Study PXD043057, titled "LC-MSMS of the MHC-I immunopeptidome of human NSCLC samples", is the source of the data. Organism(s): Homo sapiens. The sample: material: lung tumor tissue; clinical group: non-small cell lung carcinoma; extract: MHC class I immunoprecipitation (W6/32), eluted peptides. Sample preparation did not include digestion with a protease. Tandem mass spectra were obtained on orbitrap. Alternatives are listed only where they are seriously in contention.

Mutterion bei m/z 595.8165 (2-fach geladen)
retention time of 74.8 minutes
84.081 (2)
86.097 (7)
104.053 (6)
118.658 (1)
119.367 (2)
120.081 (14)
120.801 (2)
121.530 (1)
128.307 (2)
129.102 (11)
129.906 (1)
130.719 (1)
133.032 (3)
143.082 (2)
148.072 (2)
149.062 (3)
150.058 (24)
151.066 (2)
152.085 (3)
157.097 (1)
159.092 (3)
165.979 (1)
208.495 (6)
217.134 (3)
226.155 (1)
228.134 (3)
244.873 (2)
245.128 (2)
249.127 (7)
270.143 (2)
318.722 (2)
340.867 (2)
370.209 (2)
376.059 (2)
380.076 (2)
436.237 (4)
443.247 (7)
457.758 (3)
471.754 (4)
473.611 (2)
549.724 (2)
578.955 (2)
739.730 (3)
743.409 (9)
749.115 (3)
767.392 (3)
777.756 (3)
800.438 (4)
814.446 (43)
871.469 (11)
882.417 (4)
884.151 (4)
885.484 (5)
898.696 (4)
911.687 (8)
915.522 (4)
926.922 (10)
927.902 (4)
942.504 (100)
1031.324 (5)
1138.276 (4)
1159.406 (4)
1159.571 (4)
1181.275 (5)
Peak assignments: y1 = 150.058 | y2 = 249.127 | b2 = 245.128 | b7 = 743.409 | b8 = 814.446 | b9 = 885.484 | b9^2+ = 443.247 | b10 = 942.504 | b10^2+ = 471.754 | a2 = 217.134 | internal-GV-CO = 129.102 | internal-AA = 143.082 | internal-GV = 157.097 | internal-PK = 226.155 | internal-AGV = 228.134 | imm K-NH3 = 84.081 | imm L/I = 86.097 | imm M = 104.053 | imm F = 120.081
Proposed peptide: FPKADLAAAGVM
How sure: 0.99
Next best: n/a
PTMs: none
Elemental formula: C54H87N13O15S
Calculated mass: 1189.6165 Da
Precursor mass error: +1.6 ppm
Explained intensity: 63%
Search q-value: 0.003
Source protein: Plexin domain-containing protein 2 (PLXDC2, Q6UX71)
Species: Homo sapiens
Measured neutral mass: 1189.618 Da